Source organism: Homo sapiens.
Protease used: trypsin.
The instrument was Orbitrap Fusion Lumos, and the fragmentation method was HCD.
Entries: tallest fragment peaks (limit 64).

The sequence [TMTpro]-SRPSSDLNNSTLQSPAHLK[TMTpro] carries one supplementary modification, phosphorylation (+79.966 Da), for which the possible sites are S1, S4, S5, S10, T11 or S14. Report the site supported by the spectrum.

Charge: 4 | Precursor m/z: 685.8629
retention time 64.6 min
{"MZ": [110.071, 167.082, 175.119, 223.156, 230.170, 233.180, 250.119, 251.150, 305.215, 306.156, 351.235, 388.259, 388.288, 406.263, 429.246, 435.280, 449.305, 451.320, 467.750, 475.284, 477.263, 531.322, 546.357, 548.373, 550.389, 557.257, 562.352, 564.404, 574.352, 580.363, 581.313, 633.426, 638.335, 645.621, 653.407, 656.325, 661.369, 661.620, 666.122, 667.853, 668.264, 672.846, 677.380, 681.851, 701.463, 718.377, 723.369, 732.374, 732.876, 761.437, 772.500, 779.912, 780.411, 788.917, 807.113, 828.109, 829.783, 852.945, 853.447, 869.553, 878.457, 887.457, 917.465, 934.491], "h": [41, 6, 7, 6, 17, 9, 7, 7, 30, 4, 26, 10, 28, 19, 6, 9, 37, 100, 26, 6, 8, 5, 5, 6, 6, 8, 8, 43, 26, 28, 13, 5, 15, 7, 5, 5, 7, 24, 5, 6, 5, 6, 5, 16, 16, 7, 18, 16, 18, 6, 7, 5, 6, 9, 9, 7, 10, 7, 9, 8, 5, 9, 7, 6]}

site: S14 | peptide: [TMTpro]-SRPSSDLNNSTLQS[Phospho]PAHLK[TMTpro]. Agreement with b11²⁺ at 732.374, b12²⁺ at 788.917 and b13²⁺ at 852.945 is found for S14 but not for T11. What is seen for b10²⁺ at 681.851, b11²⁺ at 732.374 and b12²⁺ at 788.917 fits S14 and does not fit S10. On the basis of b6²⁺ at 467.750, b10²⁺ at 681.851 and b11²⁺ at 732.374, the site that fits is S14, not S5.

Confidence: probable, 90%
Next best: [TMTpro]-SRPSSDLNNST[Phospho]LQSPAHLK[TMTpro] (outside chance, 5%)
Peak assignments (top candidate):
imm. H 110.07
internal HL-CO 223.16
internal HL 251.15
whole tag 305.22
internal PAH 306.16
y3²⁺ 351.24
y5²⁺ 435.28
y1 451.32
b6²⁺ 467.75
b2-NH3 531.32
y2 564.40
b8²⁺ 581.31
b9²⁺ 638.34
precursor-H3PO4⁴⁺ 661.37
b10-H2O²⁺ 672.85
b10²⁺ 681.85
y3 701.46
b11-H2O²⁺ 723.37
b11²⁺ 732.37
b11²⁺+i 732.88
y4 772.50
b12-H2O²⁺ 779.91
b12-H2O²⁺+i 780.41
b12²⁺ 788.92
b13²⁺ 852.95
b13²⁺+i 853.45
y5 869.55
b14-H3PO4²⁺ 887.46
b6-NH3 917.47
b6 934.49